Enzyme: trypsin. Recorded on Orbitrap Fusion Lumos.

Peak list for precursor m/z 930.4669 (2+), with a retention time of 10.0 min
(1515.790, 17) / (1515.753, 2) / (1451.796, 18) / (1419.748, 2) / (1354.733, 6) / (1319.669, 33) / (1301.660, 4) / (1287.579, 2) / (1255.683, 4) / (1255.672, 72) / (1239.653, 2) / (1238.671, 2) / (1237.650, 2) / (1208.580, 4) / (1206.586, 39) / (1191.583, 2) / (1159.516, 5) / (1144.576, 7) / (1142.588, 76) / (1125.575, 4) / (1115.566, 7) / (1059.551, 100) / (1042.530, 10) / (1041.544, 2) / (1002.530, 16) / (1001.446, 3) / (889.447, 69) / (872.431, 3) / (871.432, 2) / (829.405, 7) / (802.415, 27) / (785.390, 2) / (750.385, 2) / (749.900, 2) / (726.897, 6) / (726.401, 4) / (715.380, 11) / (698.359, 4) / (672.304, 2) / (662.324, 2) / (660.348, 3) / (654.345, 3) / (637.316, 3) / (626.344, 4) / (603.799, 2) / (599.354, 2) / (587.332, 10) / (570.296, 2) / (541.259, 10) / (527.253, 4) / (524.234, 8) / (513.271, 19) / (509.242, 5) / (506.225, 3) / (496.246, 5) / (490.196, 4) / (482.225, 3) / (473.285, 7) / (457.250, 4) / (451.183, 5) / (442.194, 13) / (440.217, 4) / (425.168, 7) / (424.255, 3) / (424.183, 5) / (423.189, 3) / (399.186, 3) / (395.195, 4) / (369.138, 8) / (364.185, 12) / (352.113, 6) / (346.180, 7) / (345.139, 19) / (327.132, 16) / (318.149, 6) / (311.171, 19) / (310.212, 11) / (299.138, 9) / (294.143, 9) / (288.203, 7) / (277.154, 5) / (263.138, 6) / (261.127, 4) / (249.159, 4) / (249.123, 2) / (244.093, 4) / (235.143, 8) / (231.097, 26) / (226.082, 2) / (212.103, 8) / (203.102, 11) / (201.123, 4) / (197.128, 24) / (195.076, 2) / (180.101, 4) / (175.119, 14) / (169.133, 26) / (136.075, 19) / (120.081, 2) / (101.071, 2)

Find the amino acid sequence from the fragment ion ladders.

Charge 2+ and m/z 930.4669 put the neutral mass of the precursor at 1858.919 Da.

Starting from water plus a proton (19.018), the y series reads from the C-terminus:
y1 175.119: +156.101 = R
y2 288.203: +113.084 = L/I
y4 473.285: +185.082 = a gap that could be A + N, or G + Q
y5 587.332: +114.047 = N
y6 715.380: +128.048 = Q
y7 802.415: +87.035 = S
y8 889.447: +87.032 = S
y9 1002.530: +113.083 = L/I
y10 1059.551: +57.021 = G
y11 1206.586: +147.035 = M(+15.99)
y12 1319.669: +113.083 = L/I
y14 1515.790: +196.121 = a gap that could be P + V
Between the last y ion and the whole peptide (MH+): 344.14 = an open gap

b ions: N-terminus first, starting mass one proton (1.007):
b2 231.097: +230.090 = a gap that could be E + T, or M + V
b3 345.139: +114.042 = N
b4 442.194: +97.055 = P
b5 541.259: +99.065 = V
b6 654.345: +113.086 = L/I

What the steps support is {230.090}NPVLM(+15.99)GLSSQN{185.082}LR; they leave the rest open. L = Leu or Ile.

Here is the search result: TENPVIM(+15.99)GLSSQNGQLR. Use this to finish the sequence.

Gap 230.090 -> TE (230.090)
Gap 185.082 -> GQ (185.080)
Whole peptide: calculated 1858.921 Da, measured 1858.919.

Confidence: 0.99
Identified fragments:
101.071: immonium Q
169.133: internal PV-CO
175.119: y1
197.128: internal PV
201.123: internal LS
203.102: a2
212.103: internal NP
226.082: internal EN-H2O
231.097: b2
244.093: internal EN
261.127: internal IM(+15.99)
288.203: y2
310.212: internal PVI
311.171: internal NPV
318.149: internal IM(+15.99)G
327.132: b3-H2O
345.139: b3
424.183: b4-H2O
424.255: internal NPVI
425.168: b4-NH3
442.194: b4
457.250: internal PVIM(+15.99)
473.285: y4
524.234: b5-NH3
541.259: b5
570.296: y5-NH3
587.332: y5
603.799: y11^2
637.316: b6-NH3
654.345: b6
698.359: y6-NH3
715.380: y6
785.390: y7-NH3
802.415: y7
871.432: y8-H2O
872.431: y8-NH3
889.447: y8
1002.530: y9
1041.544: y10-H2O
1042.530: y10-NH3
1059.551: y10
1142.588: y11-CH4SO
1206.586: y11
1255.672: y12-CH4SO
1301.660: y12-H2O
1319.669: y12
1354.733: y13-CH4SO
1451.796: y14-CH4SO
1515.790: y14